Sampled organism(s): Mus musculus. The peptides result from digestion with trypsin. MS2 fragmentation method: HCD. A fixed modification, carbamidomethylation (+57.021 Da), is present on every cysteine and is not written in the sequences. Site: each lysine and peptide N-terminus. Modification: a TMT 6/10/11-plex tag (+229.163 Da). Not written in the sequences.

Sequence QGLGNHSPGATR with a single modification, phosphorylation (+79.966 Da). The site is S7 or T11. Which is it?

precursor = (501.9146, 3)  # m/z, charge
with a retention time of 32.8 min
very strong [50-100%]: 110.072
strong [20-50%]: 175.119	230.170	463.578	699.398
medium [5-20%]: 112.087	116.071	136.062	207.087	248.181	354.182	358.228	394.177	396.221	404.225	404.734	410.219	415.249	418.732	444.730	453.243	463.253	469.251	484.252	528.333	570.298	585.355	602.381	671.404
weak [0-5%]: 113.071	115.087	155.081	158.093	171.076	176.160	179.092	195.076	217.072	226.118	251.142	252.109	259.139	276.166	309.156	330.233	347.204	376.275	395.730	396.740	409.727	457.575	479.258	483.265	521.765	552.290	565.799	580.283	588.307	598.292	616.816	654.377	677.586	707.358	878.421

Site = S7; peptide = QGLGNHS(ph)PGATR. y_5(2+) at 251.142, y_2 at 276.166 and y_4 at 404.225 will fit S7 but will not fit T11.

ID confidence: 0.99
Fragment assignments: y_1 (175.119) | y_2 (276.166) | y_3 (347.204) | y_4 (404.225) | y_5(2+) (251.142) | b_1 (358.228) | b_2 (415.249) | b_3 (528.333) | b_4 (585.355) | b_5 (699.398) | b_6(2+) (418.732) | y_1-NH3 (158.093) | y_2-NH3 (259.139) | y_5-H2O (483.265) | y_5-NH3 (484.252) | y_6-H3PO4 (570.298) | y_7-H3PO4 (707.358) | y_7-H3PO4(2+) (354.182) | y_9-H3PO4 (878.421) | b_6-H2O(2+) (409.727) | b_6-NH3(2+) (410.219) | b_7-H3PO4(2+) (453.243) | b_10-H3PO4(2+) (565.799) | a_1 (330.233) | a_5 (671.404) | precursor-H3PO4(3+) (469.251) | int(PG) (155.081) | int(PGA) (226.118) | int(NH) (252.109) | H immonium (110.072) | R-NH3 immonium (112.087) | cleaved tag (230.170)